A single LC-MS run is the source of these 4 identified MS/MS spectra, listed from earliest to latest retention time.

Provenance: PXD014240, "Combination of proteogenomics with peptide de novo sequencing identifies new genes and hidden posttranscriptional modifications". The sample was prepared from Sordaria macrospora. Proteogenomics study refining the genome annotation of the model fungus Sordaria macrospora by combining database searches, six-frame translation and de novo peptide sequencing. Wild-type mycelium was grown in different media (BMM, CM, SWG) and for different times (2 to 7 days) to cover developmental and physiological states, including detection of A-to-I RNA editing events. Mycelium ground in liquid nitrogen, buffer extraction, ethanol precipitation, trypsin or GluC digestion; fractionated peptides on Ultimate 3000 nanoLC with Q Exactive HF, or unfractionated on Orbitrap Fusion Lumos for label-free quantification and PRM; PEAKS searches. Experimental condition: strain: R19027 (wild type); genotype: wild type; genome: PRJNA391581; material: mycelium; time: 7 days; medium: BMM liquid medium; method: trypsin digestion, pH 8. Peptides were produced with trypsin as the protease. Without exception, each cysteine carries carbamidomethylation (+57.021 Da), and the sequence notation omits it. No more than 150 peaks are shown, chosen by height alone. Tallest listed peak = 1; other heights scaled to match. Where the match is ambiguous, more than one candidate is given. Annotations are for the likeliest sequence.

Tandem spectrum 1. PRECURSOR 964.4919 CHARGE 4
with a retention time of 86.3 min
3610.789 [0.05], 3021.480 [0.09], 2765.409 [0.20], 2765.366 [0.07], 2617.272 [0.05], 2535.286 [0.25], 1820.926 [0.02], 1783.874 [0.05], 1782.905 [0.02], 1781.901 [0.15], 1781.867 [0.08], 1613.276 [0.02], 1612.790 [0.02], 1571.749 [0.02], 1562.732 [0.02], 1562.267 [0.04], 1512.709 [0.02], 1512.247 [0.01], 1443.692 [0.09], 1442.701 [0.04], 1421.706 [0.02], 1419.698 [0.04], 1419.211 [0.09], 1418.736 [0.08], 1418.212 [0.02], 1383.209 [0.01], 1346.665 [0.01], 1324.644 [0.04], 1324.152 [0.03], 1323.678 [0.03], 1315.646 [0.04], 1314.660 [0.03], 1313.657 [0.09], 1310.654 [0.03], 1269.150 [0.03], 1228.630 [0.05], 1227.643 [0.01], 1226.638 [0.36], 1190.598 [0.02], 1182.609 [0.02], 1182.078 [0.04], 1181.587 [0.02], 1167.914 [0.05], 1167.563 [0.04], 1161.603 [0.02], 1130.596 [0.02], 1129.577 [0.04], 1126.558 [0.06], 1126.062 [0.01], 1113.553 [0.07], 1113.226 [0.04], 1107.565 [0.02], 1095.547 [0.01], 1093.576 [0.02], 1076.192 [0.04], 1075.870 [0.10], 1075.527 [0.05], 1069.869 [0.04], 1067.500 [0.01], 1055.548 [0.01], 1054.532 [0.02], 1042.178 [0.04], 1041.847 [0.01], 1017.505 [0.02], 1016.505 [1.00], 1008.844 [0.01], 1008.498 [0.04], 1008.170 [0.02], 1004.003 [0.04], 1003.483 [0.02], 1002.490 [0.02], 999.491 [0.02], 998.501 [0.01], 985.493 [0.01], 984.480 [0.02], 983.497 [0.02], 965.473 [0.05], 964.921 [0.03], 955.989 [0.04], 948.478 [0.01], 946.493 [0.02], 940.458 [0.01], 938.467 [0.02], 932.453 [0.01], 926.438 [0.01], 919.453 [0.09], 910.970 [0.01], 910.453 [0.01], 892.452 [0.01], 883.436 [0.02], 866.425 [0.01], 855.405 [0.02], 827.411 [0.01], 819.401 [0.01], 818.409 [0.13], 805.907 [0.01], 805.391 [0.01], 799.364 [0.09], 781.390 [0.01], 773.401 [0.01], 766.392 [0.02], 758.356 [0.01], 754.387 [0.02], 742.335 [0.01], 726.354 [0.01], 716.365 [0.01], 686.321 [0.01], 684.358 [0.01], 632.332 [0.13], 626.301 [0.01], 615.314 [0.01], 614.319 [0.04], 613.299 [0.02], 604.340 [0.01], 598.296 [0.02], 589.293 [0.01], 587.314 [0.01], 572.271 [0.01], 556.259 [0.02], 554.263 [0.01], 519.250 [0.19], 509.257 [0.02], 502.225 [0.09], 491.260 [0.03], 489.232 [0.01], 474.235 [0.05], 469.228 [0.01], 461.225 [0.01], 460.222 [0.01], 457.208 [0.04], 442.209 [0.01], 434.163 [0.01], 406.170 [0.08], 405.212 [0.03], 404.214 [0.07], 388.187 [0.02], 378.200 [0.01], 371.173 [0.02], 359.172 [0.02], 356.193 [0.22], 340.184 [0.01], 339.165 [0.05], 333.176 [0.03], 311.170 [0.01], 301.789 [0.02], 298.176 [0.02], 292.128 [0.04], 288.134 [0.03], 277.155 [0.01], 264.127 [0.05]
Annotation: 333.18 is y3+ | 404.21 is y4+ | 818.41 is y7+ | 919.45 is y8+ | 460.22 is y8++ | 1016.51 is y9+ | 1129.58 is y10+ | 1226.64 is y11+ | 1313.66 is y12+ | 1442.70 is y13+ | 1571.75 is y14+ | 1781.90 is y16+ | 1126.06 is y20++ | 2535.29 is y23+ | 1418.21 is y26++ | 3021.48 is y27+ | 356.19 is b3+ | 519.25 is b4+ | 632.33 is b5+ | 998.50 is y9-H2O+ | 999.49 is y9-NH3+ | 946.49 is y17-H2O++ | 1181.59 is y21-NH3++ | 1323.68 is y24-NH3++ | 3610.79 is y32-NH3+ | 339.17 is b3-NH3+ | 502.23 is b4-NH3+ | 614.32 is b5-H2O+ | 615.31 is b5-NH3+ | 716.37 is b6-NH3+ | 1002.49 is b8-H2O+ | 1003.48 is b8-NH3+ | 1781.87 is b16-NH3+ | 491.26 is a4+ | 604.34 is a5+ | 277.16 is int. YL | 288.13 is int. TW | 292.13 is int. QY | 298.18 is int. SPL | 340.18 is int. PLE | 359.17 is int. TWA | 378.20 is int. YLT | 405.21 is int. QYL | 406.17 is int. NQY | 469.23 is int. PLEE | 556.26 is int. PLEES | 613.30 is int. PTWLD | 1017.51 is y9+ 13C | 1182.08 is y21-NH3++ 13C | 1227.64 is y11+ 13C | 1314.66 is y12+ 13C | 1782.91 is y16+ 13C
Call: LNQYLTTWATQGVQGHFKPLEESPLPTWLDADAK
Reliability: 99%
Next best: none found
Modifications: none

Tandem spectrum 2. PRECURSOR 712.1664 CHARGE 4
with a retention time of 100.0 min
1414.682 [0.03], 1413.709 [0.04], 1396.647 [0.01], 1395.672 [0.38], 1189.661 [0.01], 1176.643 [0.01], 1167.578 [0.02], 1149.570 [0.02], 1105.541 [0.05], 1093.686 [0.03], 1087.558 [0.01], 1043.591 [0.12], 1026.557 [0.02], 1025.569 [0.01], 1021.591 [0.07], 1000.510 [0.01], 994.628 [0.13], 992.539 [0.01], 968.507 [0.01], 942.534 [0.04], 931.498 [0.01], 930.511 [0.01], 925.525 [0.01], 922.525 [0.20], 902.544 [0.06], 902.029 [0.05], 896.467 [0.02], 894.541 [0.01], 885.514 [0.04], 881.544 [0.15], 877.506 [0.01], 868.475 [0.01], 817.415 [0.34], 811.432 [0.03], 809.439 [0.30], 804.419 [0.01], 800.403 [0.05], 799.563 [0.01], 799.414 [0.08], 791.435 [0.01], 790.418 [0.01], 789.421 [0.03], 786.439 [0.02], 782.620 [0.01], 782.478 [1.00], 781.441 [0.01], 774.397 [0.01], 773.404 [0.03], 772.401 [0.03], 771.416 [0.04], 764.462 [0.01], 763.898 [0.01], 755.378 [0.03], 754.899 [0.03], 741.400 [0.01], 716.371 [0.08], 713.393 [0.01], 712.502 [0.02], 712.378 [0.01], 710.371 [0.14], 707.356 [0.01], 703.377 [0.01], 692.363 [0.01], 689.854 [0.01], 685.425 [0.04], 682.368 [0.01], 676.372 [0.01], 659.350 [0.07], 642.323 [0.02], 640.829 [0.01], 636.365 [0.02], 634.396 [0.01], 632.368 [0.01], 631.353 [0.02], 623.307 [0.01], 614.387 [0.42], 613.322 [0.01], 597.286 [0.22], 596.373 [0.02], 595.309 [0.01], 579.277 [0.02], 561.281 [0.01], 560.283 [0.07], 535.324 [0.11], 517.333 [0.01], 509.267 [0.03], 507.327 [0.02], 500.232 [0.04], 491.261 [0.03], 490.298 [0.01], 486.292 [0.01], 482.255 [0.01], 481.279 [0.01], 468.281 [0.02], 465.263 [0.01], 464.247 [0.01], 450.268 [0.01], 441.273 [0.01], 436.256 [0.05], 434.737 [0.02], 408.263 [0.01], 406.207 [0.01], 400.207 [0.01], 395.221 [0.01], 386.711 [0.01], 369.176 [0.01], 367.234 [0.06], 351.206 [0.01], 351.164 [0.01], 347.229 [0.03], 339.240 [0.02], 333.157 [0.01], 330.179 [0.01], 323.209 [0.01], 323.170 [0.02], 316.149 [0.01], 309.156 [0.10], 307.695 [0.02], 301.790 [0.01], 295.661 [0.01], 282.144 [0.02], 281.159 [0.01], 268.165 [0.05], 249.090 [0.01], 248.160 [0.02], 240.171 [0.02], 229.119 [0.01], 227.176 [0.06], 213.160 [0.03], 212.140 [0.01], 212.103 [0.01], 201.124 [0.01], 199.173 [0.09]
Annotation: 248.16 is y2+ | 347.23 is y3+ | 517.33 is y5+ | 614.39 is y6+ | 307.70 is y6++ | 685.43 is y7+ | 782.48 is y8+ | 881.54 is y9+ | 441.27 is y9++ | 994.63 is y10+ | 1093.69 is y11+ | 902.03 is y18++ | 227.18 is b2+ | 535.32 is b5+ | 632.37 is b6+ | 786.44 is b8+ | 885.51 is b9+ | 942.53 is b10+ | 1043.59 is b11+ | 596.37 is y6-H2O+ | 764.46 is y8-H2O+ | 1021.59 is y21-H2O++ | 868.48 is b9-NH3+ | 925.53 is b10-NH3+ | 1025.57 is b11-H2O+ | 1026.56 is b11-NH3+ | 507.33 is a5+ | 201.12 is int. SL | 212.10 is int. PN | 213.16 is int. IV | 229.12 is int. LD | 268.17 is int. VPA | 282.14 is int. PPS | 309.16 is int. PPN | 316.15 is int. SLD | 323.17 is int. PAPG | 367.23 is int. PGIV | 369.18 is int. PPSS | 406.21 is int. PPNP | 436.26 is int. PAPGI | 468.28 is int. PGIVT | 500.23 is int. PSSLD | 509.27 is int. PPGVGT | 560.28 is int. PPNPPG | 597.29 is int. PPSSLD | 613.32 is int. PSSLDI
Call: ILPPNPPGVGTPPSSLDIVIVPAPGIVTK
Reliability: 99%
Next best: none found
Modifications: none

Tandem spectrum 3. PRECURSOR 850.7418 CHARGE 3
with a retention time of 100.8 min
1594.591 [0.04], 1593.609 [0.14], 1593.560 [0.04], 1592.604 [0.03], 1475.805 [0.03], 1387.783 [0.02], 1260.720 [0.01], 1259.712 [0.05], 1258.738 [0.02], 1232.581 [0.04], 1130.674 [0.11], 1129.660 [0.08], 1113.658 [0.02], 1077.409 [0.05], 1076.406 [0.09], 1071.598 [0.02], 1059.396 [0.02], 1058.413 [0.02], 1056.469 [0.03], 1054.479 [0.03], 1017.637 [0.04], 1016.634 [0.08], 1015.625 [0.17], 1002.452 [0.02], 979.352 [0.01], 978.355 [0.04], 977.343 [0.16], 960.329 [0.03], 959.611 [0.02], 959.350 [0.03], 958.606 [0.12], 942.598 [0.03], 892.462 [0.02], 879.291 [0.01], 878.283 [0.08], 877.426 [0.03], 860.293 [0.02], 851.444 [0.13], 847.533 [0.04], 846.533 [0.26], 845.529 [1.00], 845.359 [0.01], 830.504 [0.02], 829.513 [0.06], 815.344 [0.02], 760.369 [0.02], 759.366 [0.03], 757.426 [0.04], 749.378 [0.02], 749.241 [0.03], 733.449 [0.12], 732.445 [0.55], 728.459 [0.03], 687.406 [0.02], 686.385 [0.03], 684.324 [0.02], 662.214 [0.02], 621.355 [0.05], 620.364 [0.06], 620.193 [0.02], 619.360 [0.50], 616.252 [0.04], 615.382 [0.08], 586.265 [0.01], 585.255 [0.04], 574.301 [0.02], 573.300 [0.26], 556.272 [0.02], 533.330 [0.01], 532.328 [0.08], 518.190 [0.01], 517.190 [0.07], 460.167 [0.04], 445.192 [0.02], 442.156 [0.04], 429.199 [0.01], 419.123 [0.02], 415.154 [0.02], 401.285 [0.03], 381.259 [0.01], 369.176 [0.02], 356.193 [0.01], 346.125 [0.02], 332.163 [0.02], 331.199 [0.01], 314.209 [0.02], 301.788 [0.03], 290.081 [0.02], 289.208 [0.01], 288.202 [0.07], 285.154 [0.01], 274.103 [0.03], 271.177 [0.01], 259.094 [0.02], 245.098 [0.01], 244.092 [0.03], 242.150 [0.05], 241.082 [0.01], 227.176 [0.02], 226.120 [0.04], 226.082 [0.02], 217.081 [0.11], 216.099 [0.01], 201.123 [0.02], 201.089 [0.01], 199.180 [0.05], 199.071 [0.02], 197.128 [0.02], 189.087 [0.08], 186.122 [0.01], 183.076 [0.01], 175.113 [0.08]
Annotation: 288.20 is y2+ | 401.29 is y3+ | 532.33 is y4+ | 619.36 is y5+ | 732.45 is y6+ | 845.53 is y7+ | 958.61 is y8+ | 1015.63 is y9+ | 1129.66 is y10+ | 1258.74 is y11+ | 1387.78 is y12+ | 217.08 is b2+ | 274.10 is b3+ | 460.17 is b5+ | 620.19 is b6+ | 749.24 is b7+ | 878.28 is b8+ | 977.34 is b9+ | 1076.41 is b10+ | 1592.60 is b15+ | 271.18 is y2-NH3+ | 621.36 is y11-NH3++ | 199.07 is b2-H2O+ | 442.16 is b5-H2O+ | 959.35 is b9-H2O+ | 1058.41 is b10-H2O+ | 189.09 is a2+ | 199.18 is int. IL-CO | 201.12 is int. IS | 216.10 is int. EN-CO | 226.08 is int. EN-H2O | 227.18 is int. IL | 241.08 is int. EE-H2O | 244.09 is int. EN | 259.09 is int. EE | 285.15 is int. NGI | 290.08 is int. EC | 314.21 is int. LIS | 332.16 is int. ISM | 346.13 is int. SEE | 419.12 is int. ECE | 445.19 is int. VSEE | 518.19 is int. CEEV | 245.10 is int. EN 13C | 289.21 is y2+ 13C | 533.33 is y4+ 13C | 620.36 is y5+ 13C | 733.45 is y6+ 13C | 846.53 is y7+ 13C | 847.53 is y7+ 13C2 | 879.29 is b8+ 13C | 959.61 is y8+ 13C | 978.36 is b9+ 13C | 979.35 is b9+ 13C2 | 1016.63 is y9+ 13C | 1017.64 is y9+ 13C2 | 1077.41 is b10+ 13C
Call: SEGGECEEVVSEENGILISMLLR
Reliability: 99%
Next best: none found
Modifications: only the fixed ones

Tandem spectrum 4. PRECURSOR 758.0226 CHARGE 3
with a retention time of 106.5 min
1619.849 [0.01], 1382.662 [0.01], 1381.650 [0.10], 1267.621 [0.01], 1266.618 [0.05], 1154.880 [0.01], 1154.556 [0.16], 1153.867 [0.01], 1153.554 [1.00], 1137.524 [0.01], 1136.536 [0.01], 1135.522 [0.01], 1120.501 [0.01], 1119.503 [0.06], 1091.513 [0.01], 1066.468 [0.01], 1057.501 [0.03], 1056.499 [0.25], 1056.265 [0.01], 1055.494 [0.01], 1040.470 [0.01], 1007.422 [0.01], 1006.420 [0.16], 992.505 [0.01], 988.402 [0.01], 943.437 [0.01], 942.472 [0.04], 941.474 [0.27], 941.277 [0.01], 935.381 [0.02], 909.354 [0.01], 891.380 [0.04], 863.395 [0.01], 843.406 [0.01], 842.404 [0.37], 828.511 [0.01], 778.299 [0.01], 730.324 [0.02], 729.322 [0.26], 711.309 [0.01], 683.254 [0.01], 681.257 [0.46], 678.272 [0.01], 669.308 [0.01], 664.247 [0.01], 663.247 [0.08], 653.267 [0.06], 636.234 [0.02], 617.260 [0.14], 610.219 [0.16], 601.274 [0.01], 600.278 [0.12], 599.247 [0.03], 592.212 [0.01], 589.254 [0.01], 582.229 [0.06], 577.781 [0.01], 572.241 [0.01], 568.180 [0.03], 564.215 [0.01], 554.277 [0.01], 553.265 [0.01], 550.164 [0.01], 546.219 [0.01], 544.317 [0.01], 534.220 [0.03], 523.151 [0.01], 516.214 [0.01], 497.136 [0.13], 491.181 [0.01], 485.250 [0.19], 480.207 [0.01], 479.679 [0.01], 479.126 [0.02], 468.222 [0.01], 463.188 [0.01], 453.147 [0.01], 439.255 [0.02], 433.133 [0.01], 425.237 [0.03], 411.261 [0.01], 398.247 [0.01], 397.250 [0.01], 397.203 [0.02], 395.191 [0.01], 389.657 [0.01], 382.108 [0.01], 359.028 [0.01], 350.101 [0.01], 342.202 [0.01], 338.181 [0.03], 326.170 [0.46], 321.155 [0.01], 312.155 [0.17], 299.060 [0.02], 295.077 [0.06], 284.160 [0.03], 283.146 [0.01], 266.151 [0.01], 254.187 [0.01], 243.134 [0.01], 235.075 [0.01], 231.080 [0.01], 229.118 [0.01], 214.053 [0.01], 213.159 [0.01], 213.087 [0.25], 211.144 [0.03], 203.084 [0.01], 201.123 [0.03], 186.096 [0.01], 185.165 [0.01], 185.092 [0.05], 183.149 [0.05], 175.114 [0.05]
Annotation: 338.18 is y2+ | 485.25 is y3+ | 600.28 is y4+ | 729.32 is y5+ | 842.40 is y6+ | 941.47 is y7+ | 1056.50 is y8+ | 1153.55 is y9+ | 1381.65 is y11+ | 295.08 is b2+ | 382.11 is b3+ | 497.14 is b4+ | 610.22 is b5+ | 681.26 is b6+ | 1006.42 is b9+ | 1119.50 is b10+ | 321.16 is y2-NH3+ | 468.22 is y3-NH3+ | 711.31 is y5-H2O+ | 231.08 is b2-CH4SO+ | 479.13 is b4-H2O+ | 546.22 is b5-CH4SO+ | 592.21 is b5-H2O+ | 617.26 is b6-CH4SO+ | 663.25 is b6-H2O+ | 988.40 is b9-H2O+ | 582.23 is a5+ | 653.27 is a6+ | 1091.51 is a10+ | 183.15 is int. PI-CO | 185.09 is int. PD-CO | 185.17 is int. VI-CO | 201.12 is int. DI-CO | 211.14 is int. PI | 213.09 is int. PD | 213.16 is int. VI | 229.12 is int. DI | 235.08 is int. M[+15.9949]S | 243.13 is int. IE | 312.16 is int. PDV | 326.17 is int. PID | 342.20 is int. IDL | 350.10 is int. M[+15.9949]SD | 425.24 is int. LPDV | 439.26 is int. PIDL | 463.19 is int. M[+15.9949]SDI | 554.28 is int. PDVIE | 669.31 is int. PDVIED | 186.10 is int. PD-CO 13C | 664.25 is b6-H2O+ 13C | 730.32 is y5+ 13C | 843.41 is y6+ 13C | 942.47 is y7+ 13C | 1007.42 is b9+ 13C | 1057.50 is y8+ 13C | 1120.50 is b10+ 13C | 1154.56 is y9+ 13C | 1382.66 is y11+ 13C
Call: M[+15.9949]M[+15.9949]SDIAPIDLPDVIEDFYR
Reliability: 99%
Next best: none found
Modifications: oxidation on M1 and oxidation on M2